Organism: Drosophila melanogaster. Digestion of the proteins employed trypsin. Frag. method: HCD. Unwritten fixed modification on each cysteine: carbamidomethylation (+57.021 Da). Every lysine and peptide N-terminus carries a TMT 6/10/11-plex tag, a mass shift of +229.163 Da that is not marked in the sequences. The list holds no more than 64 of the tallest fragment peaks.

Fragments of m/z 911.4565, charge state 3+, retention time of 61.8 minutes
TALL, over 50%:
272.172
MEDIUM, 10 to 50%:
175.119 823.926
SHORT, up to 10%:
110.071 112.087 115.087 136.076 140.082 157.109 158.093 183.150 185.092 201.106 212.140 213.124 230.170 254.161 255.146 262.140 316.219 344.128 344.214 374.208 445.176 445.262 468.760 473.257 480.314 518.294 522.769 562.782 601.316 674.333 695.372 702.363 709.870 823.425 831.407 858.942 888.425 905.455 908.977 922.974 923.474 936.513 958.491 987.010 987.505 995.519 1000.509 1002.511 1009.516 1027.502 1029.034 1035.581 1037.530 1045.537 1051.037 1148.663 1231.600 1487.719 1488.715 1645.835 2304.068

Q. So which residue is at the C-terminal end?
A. R, arginine.

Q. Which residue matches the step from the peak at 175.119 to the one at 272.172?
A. The match is proline (P): gap 97.053, residue mass 97.053.

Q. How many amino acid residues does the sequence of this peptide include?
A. It contains 22 residues.

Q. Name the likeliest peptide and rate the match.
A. NEQTEGRPLYLDAQATTPMDPR (0.99)

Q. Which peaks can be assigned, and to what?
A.
immonium R-NH3: 112.087
immonium Y: 136.076
y1-H2O: 157.109
y1-NH3: 158.093
y1: 175.119
cleaved tag: 230.170
y2-H2O: 254.161
y2-NH3: 255.146
y2: 272.172
a1: 316.219
internal-PMD: 344.128
b1: 344.214
internal-PLY: 374.208
internal-TPMD: 445.176
a2: 445.262
b2: 473.257
b7^2+: 522.769
b8-NH3^2+: 562.782
b3: 601.316
b4: 702.363
b12^2+: 823.425
b12^2+ isotope: 823.926
b5: 831.407
b13^2+: 858.942
b6: 888.425
prec-H2O^3+: 905.455
b14^2+: 922.974
b14^2+ isotope: 923.474
b15^2+: 958.491
b16-NH3^2+: 1000.509
b7-NH3: 1027.502
b12: 1645.835

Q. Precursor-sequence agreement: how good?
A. Since the calculated m/z is 911.4552, the error works out to +1.4 ppm.

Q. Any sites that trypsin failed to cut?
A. None.

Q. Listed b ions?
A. b1, b2, b3, b4, b5, b6, b7, b12, b13, b14 and b15.